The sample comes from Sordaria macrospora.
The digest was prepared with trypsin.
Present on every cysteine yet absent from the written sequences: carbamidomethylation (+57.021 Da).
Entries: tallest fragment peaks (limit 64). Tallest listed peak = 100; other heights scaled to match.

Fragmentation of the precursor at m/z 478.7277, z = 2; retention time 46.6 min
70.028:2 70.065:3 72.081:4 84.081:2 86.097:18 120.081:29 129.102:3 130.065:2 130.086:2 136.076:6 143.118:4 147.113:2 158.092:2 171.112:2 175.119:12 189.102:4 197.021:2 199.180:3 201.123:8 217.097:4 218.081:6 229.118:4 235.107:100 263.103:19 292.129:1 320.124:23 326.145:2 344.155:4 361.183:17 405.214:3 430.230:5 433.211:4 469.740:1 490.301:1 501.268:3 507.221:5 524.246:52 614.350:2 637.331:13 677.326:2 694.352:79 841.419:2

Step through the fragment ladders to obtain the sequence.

The precursor ion (m/z 478.7277, charge 2+) has a neutral mass of 955.441 Da.

y fragments, read from the C-terminus, starting with one water and one proton (19.018):
y1 175.119: +156.101 = R
y ion 361.183: +186.064 = a gap that may be W, or A + D, or E + G (this step gives no order)
y ion 524.246: +163.063 = Y
y ion 637.331: +113.085 = L/I
y ion 694.352: +57.021 = G
y ion 841.419: +147.067 = F
From the last y ion to the intact peptide (MH+): 115.03 = possibly D

From the N-terminus, the b series, with one proton (1.007) as its origin:
b2 263.103: +262.096 = a gap that may be D + F, or M + M (this step gives no order)
b3 320.124: +57.021 = G
b4 433.211: +113.087 = L/I

Putting the steps together: <115.03>FGLY<186.064>R. This is not a full sequence. Any L could be I.

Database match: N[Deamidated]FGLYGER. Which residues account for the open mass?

115.03 = N[Deamidated] (calculated 115.027)
186.064 = GE (calculated 186.064)
Calculated mass 955.440 Da; observed 955.441 Da.

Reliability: 99%
Peaks accounted for: imm(L/I) 86.097 | imm(F) 120.081 | imm(Y) 136.076 | internal-GL-CO 143.118 | y1-NH3 158.092 | internal-GL 171.112 | y1 175.119 | a2 235.107 | b2 263.103 | a3 292.129 | b3 320.124 | y3-NH3 344.155 | y3 361.183 | a4 405.214 | b4 433.211 | y4-NH3 507.221 | y4 524.246 | y5 637.331 | y6-NH3 677.326 | y6 694.352 | y7 841.419